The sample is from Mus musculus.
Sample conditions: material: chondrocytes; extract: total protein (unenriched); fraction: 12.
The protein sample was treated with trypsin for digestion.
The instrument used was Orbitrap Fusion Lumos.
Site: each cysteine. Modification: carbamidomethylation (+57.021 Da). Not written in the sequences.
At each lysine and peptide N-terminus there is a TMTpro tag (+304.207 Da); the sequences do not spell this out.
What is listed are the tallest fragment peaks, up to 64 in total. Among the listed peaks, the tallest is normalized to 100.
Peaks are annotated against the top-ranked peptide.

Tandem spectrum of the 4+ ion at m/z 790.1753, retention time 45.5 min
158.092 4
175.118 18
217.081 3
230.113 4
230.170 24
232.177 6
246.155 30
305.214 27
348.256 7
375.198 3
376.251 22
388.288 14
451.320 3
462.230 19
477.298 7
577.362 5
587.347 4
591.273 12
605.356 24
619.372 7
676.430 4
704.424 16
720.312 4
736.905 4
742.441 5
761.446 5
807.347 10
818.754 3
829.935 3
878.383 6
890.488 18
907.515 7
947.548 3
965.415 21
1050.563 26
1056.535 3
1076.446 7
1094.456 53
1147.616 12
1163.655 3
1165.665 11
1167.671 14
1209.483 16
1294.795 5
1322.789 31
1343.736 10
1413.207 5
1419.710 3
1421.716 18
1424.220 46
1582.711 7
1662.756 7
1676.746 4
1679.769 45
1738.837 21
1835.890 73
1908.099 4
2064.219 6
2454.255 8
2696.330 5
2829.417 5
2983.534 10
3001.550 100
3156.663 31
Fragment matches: 175.118 -> y1; 246.155 -> y2; 375.198 -> y3; 462.230 -> y4; 591.273 -> y5; 720.312 -> y6; 807.347 -> y7; 878.383 -> y8; 965.415 -> y9; 1094.456 -> y10; 1209.483 -> y11; 1738.837 -> y13; 1835.890 -> y14; 2454.255 -> y17; 818.754 -> y17³⁺; 376.251 -> b1; 477.298 -> b2; 605.356 -> b3; 704.424 -> b4; 761.446 -> b5; 890.488 -> b6; 1322.789 -> b7; 2064.219 -> b11; 158.092 -> y1-NH3; 1076.446 -> y10-H2O; 587.347 -> b3-H2O; 348.256 -> a1; 577.362 -> a3; 676.430 -> a4; 1294.795 -> a7; 217.081 -> int ES; 230.113 -> int TQ; 619.372 -> int GEK; 742.441 -> int PPKD; 305.214 -> intact tag
Top candidate: ATQVGEKPPKDESASEESEAR
Confidence: very high
Modifications: only the fixed ones
Calculated mass: 3156.6720 Da
Error: +0.0 ppm
Bond coverage: 19 of 20
Protein: Vasodilator-stimulated phosphoprotein (Vasp, P70460)
Taxon: Mus musculus
Stretches of unproven order: P9-K10